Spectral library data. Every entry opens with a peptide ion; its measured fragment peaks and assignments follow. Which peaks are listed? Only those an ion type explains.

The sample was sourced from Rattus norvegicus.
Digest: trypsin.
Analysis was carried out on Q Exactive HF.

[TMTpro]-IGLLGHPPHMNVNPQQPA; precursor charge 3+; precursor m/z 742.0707
1893.013 , 2 (b15-NH3)
1781.980 , 10 (b14)
1684.927 , 100 (b13)
1667.901 , 16 (b13-NH3)
1656.933 , 13 (a13)
1570.885 , 36 (b12)
1542.890 , 34 (a12)
1471.816 , 93 (b11)
1453.805 , 3 (b11-H2O)
1443.821 , 17 (a11)
1357.774 , 20 (b10)
1329.779 , 10 (a10)
1226.733 , 46 (b9)
1198.738 , 16 (a9)
992.621 , 8 (b7)
895.568 , 75 (b6)
867.574 , 42 (a6)
833.961 , 3 (b13-H2O++)
758.510 , 47 (b5)
701.488 , 20 (b4)
693.313 , 7 (int. PHMNVN)
676.325 , 14 (int. PPHMNV)
588.404 , 22 (b3)
579.271 , 3 (int. PHMNV)
577.255 , 16 (int. PPHMN)
560.409 , 7 (a3)
475.320 , 10 (b2)
463.212 , 7 (int. PPHM)
418.298 , 17 (b1)
390.303 , 7 (a1)
383.150 , 2 (int. HMN)
354.177 , 20 (int. PQQ)
340.161 , 2 (int. NPQ)
332.172 , 4 (int. HPP)
305.214 , 6 (cleaved tag)
298.139 , 4 (y3-NH3)
297.156 , 16 (y3-H2O)
269.106 , 3 (int. HM)
257.124 , 4 (int. QQ)
235.119 , 5 (int. HP)
226.118 , 31 (int. PQ)
212.103 , 2 (int. NP)
198.124 , 6 (int. PQ-CO)
187.108 , 89 (y2)
110.071 , 40 (immonium H)
ID confidence: high, 99%